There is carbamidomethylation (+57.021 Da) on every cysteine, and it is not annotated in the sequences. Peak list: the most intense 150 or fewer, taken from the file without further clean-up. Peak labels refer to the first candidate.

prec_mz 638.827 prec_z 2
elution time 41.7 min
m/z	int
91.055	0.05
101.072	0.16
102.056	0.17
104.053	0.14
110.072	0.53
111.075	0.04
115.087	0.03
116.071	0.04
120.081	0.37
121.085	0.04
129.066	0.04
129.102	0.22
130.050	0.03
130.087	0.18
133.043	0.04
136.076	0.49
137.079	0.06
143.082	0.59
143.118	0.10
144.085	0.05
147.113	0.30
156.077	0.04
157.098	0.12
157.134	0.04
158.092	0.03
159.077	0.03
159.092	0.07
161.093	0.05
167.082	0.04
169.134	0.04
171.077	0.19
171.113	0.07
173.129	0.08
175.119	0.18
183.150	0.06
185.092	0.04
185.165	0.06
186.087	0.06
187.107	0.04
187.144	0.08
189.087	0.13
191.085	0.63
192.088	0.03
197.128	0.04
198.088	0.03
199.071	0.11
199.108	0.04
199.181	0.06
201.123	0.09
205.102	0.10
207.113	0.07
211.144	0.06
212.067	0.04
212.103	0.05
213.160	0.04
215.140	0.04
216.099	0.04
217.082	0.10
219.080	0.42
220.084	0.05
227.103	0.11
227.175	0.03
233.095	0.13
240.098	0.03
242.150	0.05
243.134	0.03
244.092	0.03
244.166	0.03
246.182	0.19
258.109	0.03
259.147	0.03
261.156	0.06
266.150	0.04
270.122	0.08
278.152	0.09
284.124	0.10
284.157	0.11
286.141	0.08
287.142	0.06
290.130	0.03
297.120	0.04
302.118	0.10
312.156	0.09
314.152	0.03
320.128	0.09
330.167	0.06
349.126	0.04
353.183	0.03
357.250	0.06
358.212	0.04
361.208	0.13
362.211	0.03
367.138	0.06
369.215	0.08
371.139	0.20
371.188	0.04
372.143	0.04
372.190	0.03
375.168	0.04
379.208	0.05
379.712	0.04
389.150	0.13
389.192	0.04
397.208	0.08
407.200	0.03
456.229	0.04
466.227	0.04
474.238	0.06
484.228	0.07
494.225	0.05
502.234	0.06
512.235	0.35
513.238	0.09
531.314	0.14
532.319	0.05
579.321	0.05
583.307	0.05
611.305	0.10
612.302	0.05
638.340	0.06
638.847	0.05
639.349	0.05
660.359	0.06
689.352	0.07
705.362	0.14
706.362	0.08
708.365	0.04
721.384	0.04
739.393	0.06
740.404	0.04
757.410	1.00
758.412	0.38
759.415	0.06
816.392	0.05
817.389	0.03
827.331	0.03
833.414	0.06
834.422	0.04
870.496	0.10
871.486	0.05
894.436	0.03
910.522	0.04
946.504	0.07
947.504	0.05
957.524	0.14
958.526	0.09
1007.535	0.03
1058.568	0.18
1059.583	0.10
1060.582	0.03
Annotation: 147.113 is y1 +K | 246.182 is y2 +V | 361.208 is y3 +D | 531.314 is y5 +GI | 660.359 is y6 +E | 757.410 is y7 +P | 379.208 is y7(2+) | 870.496 is y8 +L | 957.524 is y9 +S | 1058.568 is y10 +T | 219.080 is b2 +SM | 320.128 is b3 +T | 129.102 is y1-H2O | 130.087 is y1-NH3 | 739.393 is y7-H2O | 302.118 is b3-H2O | 389.150 is b4-H2O | 502.234 is b5-H2O | 191.085 is a2 | 284.124 is internal PEG | 286.141 is internal GID | 397.208 is internal LPEG | 512.235 is internal PEGID | 611.305 is internal PEGIDV | 102.056 is immonium E | 104.053 is immonium M | 192.088 is a2 iso1 | 220.084 is b2 iso1 | 362.211 is y3 iso1 | 379.712 is y7(2+) iso1 | 513.238 is internal PEGID iso1 | 532.319 is y5 iso1 | 612.302 is internal PEGIDV iso1 | 758.412 is y7 iso1 | 759.415 is y7 iso2 | 958.526 is y9 iso1
Proposed sequence: SMTSLPEGIDVK
Certainty: 0.99
Alternative assignments: n/a
Mods: none
Calculated monoisotopic mass: 1275.6381 Da
Matched intensity: 42%
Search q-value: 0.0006

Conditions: Digested with trypsin. Fragmentation method: HCD.